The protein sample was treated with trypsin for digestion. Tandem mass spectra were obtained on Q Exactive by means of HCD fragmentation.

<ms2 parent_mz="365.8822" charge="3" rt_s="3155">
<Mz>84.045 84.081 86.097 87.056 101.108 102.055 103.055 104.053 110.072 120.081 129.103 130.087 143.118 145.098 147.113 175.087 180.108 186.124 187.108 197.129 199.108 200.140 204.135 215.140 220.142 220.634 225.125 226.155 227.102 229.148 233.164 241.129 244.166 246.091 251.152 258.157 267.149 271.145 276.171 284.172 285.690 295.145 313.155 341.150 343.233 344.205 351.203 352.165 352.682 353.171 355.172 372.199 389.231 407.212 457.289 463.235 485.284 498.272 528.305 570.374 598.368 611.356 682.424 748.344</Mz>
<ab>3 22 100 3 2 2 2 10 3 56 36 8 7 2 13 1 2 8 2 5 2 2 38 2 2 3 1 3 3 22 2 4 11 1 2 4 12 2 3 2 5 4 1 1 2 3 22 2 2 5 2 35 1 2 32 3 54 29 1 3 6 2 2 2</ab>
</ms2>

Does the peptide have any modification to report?
None to report.

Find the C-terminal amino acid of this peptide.
That is lysine (K).

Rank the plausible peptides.
TRNIIFFGK - 99%

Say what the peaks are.
y1 at 147.113; y2 at 204.135; y3 at 351.203; y4 at 498.272; y5 at 611.356; b2 at 258.157; b3 at 372.199; b4 at 485.284; b5 at 598.368; y1-H2O at 129.103; y1-NH3 at 130.087; y2-H2O at 186.124; y2-NH3 at 187.108; b2-NH3 at 241.129; b3-NH3 at 355.172; a3 at 344.205; a4 at 457.289; a5 at 570.374; int. FF-CO at 267.149; int. FF at 295.145; int. FFG at 352.165; imm(K-NH3) at 84.081; imm(L/I) at 86.097; imm(N) at 87.056; imm(K) at 101.108; imm(F) at 120.081